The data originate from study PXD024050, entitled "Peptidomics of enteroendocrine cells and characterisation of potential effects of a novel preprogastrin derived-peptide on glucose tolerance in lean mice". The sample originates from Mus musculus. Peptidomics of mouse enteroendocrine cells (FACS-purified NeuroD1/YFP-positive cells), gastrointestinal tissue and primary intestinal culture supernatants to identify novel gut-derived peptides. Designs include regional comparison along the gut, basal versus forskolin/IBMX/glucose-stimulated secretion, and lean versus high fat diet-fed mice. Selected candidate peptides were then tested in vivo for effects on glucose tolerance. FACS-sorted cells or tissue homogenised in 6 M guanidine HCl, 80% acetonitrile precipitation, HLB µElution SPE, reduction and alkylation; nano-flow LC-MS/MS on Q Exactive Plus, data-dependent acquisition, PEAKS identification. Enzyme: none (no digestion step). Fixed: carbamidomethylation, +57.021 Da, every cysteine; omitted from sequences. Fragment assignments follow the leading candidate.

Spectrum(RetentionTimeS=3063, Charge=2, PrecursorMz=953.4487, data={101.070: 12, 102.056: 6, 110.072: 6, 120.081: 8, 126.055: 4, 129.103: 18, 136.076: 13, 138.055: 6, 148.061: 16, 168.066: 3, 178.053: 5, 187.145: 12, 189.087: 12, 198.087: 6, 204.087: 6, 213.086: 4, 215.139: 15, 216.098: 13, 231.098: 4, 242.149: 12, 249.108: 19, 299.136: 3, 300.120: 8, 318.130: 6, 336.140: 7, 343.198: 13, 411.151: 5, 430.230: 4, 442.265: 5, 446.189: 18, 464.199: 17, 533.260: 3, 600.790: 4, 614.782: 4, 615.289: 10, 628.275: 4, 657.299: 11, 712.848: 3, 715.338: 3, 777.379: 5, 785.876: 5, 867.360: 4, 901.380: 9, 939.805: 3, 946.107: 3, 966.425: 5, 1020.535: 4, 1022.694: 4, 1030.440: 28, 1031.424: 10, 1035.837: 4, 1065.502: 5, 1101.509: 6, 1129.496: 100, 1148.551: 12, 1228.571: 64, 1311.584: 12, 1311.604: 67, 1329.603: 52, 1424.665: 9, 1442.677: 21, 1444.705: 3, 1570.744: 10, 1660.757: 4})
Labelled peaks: 101.070 is immonium Q, 102.056 is immonium E, 110.072 is immonium H, 136.076 is immonium Y, 148.061 is y(1), 187.145 is int(TL-CO), 189.087 is int(ST), 198.087 is int(QS-H2O), 215.139 is int(TL), 216.098 is int(QS), 231.098 is y(2)-H2O, 242.149 is int(LQ), 249.108 is y(2), 318.130 is y(3)-H2O, 336.140 is y(3), 343.198 is int(TLQ), 430.230 is int(TLQS), 442.265 is int(VTLQ), 446.189 is y(4)-H2O, 464.199 is y(4), 614.782 is b(10)²⁺, 628.275 is b(5), 712.848 is b(12)-H2O²⁺, 777.379 is b(13)-NH3²⁺, 785.876 is b(13)²⁺, 901.380 is b(7), 1030.440 is b(8), 1101.509 is a(9), 1129.496 is b(9), 1228.571 is b(10), 1311.604 is b(11)-H2O, 1329.603 is b(11), 1424.665 is b(12)-H2O, 1442.677 is b(12), 1570.744 is b(13)
Peptide call: YPTEHCIEVVTLQSTE
Assignment confidence: 0.99
Elemental formula: C82H128N20O30S | Calculated monoisotopic mass: 1904.8826 Da | Error: +0.1 ppm | Backbone bonds with an ion: 10 of 15 | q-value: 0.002 | Protein match: Urokinase plasminogen activator surface receptor (Plaur, P35456) | Taxon: Mus musculus | Measured neutral mass: 1904.883 Da